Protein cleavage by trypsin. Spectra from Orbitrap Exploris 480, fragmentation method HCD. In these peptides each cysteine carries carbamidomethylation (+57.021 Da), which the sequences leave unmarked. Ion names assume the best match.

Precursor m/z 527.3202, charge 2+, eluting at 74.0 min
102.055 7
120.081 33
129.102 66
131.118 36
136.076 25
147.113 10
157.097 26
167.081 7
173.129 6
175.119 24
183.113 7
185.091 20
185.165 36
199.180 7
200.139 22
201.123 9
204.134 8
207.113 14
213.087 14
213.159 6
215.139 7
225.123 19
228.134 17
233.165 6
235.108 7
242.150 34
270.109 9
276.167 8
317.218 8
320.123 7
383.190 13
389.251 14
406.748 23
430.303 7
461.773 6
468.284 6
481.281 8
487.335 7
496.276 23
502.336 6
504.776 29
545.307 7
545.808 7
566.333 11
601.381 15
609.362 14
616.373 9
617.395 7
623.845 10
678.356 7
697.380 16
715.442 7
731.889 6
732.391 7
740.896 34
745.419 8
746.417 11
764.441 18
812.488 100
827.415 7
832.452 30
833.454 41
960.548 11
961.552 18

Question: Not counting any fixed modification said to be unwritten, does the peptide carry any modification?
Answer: No, there is none to report.

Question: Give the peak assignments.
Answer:
- 147.113: y1
- 204.134: y2
- 317.218: y3
- 430.303: y4
- 715.442: y7
- 812.488: y8
- 406.748: y8^2+
- 242.150: b2
- 129.102: y1-H2O
- 461.773: y9-H2O^2+
- 225.123: b2-NH3
- 270.109: internal PGD
- 383.190: internal PGDI
- 496.276: internal PGDIL
- 609.362: internal PGDILI

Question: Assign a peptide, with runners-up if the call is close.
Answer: IQPGDILIGK (0.99)

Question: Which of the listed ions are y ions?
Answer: y1, y2, y3, y4, y7 and y8.

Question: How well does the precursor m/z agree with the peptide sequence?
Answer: The theoretical value, m/z 527.3188, yields a relative error of +2.7 ppm.

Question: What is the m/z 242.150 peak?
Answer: The peak at m/z 242.150 comes from b2, that is, the first 2 residues (IQ), charge 1+.

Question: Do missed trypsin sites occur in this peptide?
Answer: Zero missed sites.